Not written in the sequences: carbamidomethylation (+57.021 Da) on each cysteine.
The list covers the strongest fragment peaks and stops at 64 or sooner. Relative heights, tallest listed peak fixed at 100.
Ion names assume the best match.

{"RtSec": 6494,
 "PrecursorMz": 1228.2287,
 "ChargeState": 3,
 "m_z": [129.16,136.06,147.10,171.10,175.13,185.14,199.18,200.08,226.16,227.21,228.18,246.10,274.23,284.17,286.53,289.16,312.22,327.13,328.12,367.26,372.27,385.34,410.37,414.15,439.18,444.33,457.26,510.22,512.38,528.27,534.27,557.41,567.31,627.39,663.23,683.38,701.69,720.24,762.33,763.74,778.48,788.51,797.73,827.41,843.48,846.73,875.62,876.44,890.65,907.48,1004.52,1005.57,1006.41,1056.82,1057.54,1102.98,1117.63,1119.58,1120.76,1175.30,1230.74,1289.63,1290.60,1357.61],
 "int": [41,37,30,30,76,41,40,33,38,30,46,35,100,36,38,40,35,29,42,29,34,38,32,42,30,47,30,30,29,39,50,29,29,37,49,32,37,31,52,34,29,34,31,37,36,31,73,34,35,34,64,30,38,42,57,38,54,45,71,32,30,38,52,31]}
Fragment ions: 175.13 [y1+] | 875.62 [b17++] | 444.33 [b5+] | 1119.58 [y9+] | 129.16 [b2+] | 289.16 [y2+] | 1006.41 [y8+] | 1289.63 [y11+] | 136.06 [Y immonium] | 907.48 [y7+] | 778.48 [y6+]
ID: GAGEEAGGADWQNITYEGYGPNGVAVLVECLTDNR
Posterior probability: 90%
Formula: C157H236N44O57S
Explained intensity: 20%
Cleavages seen: 10 of 34
Measured neutral mass: 3681.664 Da

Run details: The analysed material came from Mycolicibacterium smegmatis. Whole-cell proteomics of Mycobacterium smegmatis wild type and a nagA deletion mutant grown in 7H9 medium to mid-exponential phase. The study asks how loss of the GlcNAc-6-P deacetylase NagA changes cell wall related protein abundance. The protease here was trypsin. Instrument: Orbitrap Fusion. Fragment masses are of low resolution, good to about 0.5 m/z.